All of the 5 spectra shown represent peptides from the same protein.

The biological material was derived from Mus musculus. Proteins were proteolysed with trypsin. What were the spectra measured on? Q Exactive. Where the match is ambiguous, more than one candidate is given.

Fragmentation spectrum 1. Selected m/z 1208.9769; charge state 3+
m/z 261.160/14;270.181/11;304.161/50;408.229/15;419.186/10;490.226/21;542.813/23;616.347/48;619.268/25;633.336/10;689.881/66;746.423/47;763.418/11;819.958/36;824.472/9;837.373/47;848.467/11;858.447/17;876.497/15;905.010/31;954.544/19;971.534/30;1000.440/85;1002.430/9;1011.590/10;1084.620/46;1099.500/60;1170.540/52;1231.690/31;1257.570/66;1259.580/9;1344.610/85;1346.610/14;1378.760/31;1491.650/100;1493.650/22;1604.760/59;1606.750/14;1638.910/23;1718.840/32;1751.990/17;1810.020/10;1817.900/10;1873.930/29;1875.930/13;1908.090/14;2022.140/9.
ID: ASMRELGLLIFFLFIGVILFSSAVYFAEADER
ID confidence: 99%
Competing matches: none in contention
Peak annotations: 261.160 [IF internal]; 270.181 [IGV internal]; 304.161 [y2]; 408.229 [IFF internal]; 419.186 [y3]; 490.226 [y4]; 542.813 [b10++]; 616.347 [b11++]; 619.268 [y5]; 689.881 [b12++]; 746.423 [b13++]; 819.958 [b14++]; 837.373 [y7]; 858.447 [b8]; 876.497 [b15++]; 905.010 [b16++]; 954.544 [b17++]; 971.534 [b9]; 1000.440 [y8]; 1084.620 [b10]; 1099.500 [y9]; 1170.540 [y10]; 1231.690 [b11]; 1257.570 [y11]; 1344.610 [y12]; 1378.760 [b12]; 1604.760 [y14]; 1638.910 [b14]; 1751.990 [b15]; 1873.930 [y17]; 1908.090 [b17]

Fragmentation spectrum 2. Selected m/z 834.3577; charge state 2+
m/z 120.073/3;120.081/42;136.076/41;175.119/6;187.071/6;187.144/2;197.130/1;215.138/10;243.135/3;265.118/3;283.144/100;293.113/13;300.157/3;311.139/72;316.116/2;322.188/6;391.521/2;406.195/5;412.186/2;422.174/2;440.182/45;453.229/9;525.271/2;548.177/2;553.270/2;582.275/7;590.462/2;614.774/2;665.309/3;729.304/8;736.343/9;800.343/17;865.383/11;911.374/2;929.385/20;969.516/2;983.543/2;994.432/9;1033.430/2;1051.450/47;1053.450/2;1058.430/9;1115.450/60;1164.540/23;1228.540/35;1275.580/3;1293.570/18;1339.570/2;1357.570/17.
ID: FYELGEEAM[+15.9949]EMFR
ID confidence: 99%
Competing matches: none in contention
Peak annotations: 120.081 [Imm-F]; 136.076 [Imm-Y]; 175.119 [y1]; 187.071 [GE internal]; 215.138 [EL-CO internal]; 243.135 [EL internal]; 265.118 [YE-CO internal]; 283.144 [a2]; 293.113 [YE internal]; 300.157 [ELG internal]; 311.139 [b2]; 316.116 [GEE internal]; 322.188 [y2]; 406.195 [YEL internal]; 412.186 [a3]; 422.174 [b3-H2O]; 440.182 [b3]; 453.229 [y3]; 525.271 [a4]; 553.270 [b4]; 582.275 [y4]; 614.774 [y10++]; 665.309 [y5-CH4SO]; 729.304 [y5]; 736.343 [y6-CH4SO]; 800.343 [y6]; 865.383 [y7-CH4SO]; 911.374 [y7-H2O]; 929.385 [y7]; 994.432 [y8-CH4SO]; 1051.450 [y9-CH4SO]; 1058.430 [y8]; 1115.450 [y9]; 1164.540 [y10-CH4SO]; 1228.540 [y10]; 1339.570 [y11-H2O]; 1357.570 [y11]

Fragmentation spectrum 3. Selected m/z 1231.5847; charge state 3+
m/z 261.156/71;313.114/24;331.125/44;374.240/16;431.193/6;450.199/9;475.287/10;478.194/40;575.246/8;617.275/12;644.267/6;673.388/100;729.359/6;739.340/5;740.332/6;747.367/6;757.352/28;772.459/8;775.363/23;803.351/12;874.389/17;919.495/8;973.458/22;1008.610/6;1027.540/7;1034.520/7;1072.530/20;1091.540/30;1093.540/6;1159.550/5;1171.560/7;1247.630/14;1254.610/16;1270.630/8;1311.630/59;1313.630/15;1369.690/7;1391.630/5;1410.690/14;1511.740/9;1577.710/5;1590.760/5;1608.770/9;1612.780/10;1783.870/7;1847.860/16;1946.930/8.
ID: DSQFPSIPDAFWWAVVSM[+15.9949]TTVGYGDM[+15.9949]VPTTIGGK
ID confidence: 99%
Competing matches: none in contention
Peak annotations: 261.156 [y3]; 313.114 [b3-H2O]; 331.125 [b3]; 374.240 [y4]; 431.193 [PDAF internal]; 450.199 [a4]; 475.287 [y5]; 478.194 [b4]; 575.246 [b5]; 617.275 [PDAFW internal]; 644.267 [b6-H2O]; 673.388 [y7]; 747.367 [y15-H2O++]; 757.352 [b7-H2O]; 772.459 [y8]; 775.363 [b7]; 803.351 [PDAFWW internal]; 919.495 [y9]; 973.458 [y19++]; 1027.540 [y11-CH4SO]; 1034.520 [y10]; 1091.540 [y11]; 1247.630 [y13-CH4SO]; 1254.610 [y12]; 1311.630 [y13]; 1391.630 [b12]; 1410.690 [y14]; 1511.740 [y15]; 1577.710 [b13]; 1612.780 [y16]

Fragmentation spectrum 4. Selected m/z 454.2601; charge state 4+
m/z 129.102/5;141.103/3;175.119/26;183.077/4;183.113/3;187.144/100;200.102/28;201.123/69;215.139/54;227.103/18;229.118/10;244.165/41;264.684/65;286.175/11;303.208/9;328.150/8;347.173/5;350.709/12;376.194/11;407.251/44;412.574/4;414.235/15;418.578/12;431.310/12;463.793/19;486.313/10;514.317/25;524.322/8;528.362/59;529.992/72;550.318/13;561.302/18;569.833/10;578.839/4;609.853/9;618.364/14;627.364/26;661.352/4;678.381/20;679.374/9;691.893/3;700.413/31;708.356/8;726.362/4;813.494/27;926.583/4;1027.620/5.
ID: TLAQFPETLLGDPKKR
ID confidence: 99%
Competing matches: none in contention
Peak annotations: 175.119 [y1]; 187.144 [a2]; 200.102 [AQ internal]; 215.139 [b2]; 227.103 [PE internal]; 264.684 [y4++]; 286.175 [b3]; 328.150 [PET internal]; 347.173 [AQF internal]; 350.709 [y6++]; 407.251 [y7++]; 414.235 [b4]; 418.578 [y11+++]; 431.310 [y3]; 463.793 [y8++]; 514.317 [y9++]; 528.362 [y4]; 561.302 [b5]; 569.833 [y10-H2O++]; 578.839 [y10++]; 618.364 [y11-H2O++]; 627.364 [y11++]; 691.893 [y12-H2O++]; 700.413 [y6]; 813.494 [y7]; 926.583 [y8]; 1027.620 [y9]

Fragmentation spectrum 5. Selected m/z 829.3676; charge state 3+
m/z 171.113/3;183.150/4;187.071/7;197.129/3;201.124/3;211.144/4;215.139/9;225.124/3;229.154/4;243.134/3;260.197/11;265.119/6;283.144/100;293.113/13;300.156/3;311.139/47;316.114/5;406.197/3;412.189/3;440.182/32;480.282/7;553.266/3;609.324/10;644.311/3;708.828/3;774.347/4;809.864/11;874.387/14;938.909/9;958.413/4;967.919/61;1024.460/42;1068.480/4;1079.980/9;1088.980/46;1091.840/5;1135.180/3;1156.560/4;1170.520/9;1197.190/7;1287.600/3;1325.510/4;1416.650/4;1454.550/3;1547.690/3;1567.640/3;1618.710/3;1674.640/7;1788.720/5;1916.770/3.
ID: FYELGEEAMEMFREDEGYIK
ID confidence: 99%
Competing matches: none in contention
Peak annotations: 171.113 [LG internal]; 187.071 [GE internal]; 215.139 [EL-CO internal]; 225.124 [EL-H2O internal]; 243.134 [EL internal]; 260.197 [y2]; 265.119 [YE-CO internal]; 283.144 [a2]; 293.113 [YE internal]; 300.156 [ELG internal]; 311.139 [b2]; 316.114 [GEE internal]; 406.197 [YEL internal]; 412.189 [a3]; 440.182 [b3]; 480.282 [y4]; 553.266 [b4]; 609.324 [y5]; 644.311 [y10++]; 708.828 [y11++]; 774.347 [y12++]; 809.864 [y13++]; 874.387 [y14++]; 938.909 [y15++]; 958.413 [y16-H2O++]; 1156.560 [y9]; 1287.600 [y10]; 1416.650 [y11]; 1547.690 [y12]

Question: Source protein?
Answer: Potassium voltage-gated channel subfamily A member 2 (Kcna2, P63141).

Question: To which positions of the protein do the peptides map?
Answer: TLAQFPETLLGDPKKR (50-65), FYELGEEAMEMFR (115-127), FYELGEEAMEMFREDEGYIK (115-134), ASMRELGLLIFFLFIGVILFSSAVYFAEADER (323-354), DSQFPSIPDAFWWAVVSMTTVGYGDMVPTTIGGK (355-388).

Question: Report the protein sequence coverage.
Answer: The coverage comes to 102 of 499 residues, or 20%.